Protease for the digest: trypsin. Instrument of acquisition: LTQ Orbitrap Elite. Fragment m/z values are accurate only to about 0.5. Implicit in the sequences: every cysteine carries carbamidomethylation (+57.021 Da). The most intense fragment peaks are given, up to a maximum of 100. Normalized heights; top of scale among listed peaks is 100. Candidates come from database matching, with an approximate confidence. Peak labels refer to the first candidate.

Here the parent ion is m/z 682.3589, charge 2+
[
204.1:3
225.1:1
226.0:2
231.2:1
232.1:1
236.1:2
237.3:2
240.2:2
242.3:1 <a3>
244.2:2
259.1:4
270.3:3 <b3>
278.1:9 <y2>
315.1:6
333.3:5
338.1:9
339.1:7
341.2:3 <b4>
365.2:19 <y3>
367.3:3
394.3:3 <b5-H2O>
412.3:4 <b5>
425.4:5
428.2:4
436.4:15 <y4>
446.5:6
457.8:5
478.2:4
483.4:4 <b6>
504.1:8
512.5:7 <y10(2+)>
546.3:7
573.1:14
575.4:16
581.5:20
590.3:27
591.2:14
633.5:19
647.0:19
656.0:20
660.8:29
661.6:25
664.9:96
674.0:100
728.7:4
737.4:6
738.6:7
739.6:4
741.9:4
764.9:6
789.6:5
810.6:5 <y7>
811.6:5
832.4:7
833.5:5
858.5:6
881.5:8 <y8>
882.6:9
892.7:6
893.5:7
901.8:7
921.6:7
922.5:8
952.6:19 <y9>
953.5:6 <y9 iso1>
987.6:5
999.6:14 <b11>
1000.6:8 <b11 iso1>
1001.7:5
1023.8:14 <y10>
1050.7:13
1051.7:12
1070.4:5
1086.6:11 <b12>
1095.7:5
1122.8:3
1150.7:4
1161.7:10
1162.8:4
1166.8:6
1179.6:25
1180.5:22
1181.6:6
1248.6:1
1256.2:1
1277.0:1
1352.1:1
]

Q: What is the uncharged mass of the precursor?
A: 1362.703 Da, from (m/z − 1.00728) × 2.

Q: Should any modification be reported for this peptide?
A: Yes, record oxidation on M8 and a heavy SILAC label on R14.

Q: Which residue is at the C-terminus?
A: Arginine (R).

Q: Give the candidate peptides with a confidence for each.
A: TPAAAAAM[+15.9949]NLASPR[+6.0201]
Certainty: 99%

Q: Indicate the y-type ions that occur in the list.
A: y2, y3, y4, y7, y8, y9 and y10.

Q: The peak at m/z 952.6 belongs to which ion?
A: m/z 952.6 is assigned as y9, that is, the last 9 residues (AAMNLASPR), charge 1+.

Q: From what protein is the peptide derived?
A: Serine/arginine repetitive matrix protein 2 (SRRM2, Q9UQ35), residues 2261 to 2274.

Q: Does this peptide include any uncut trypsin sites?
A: Zero missed sites.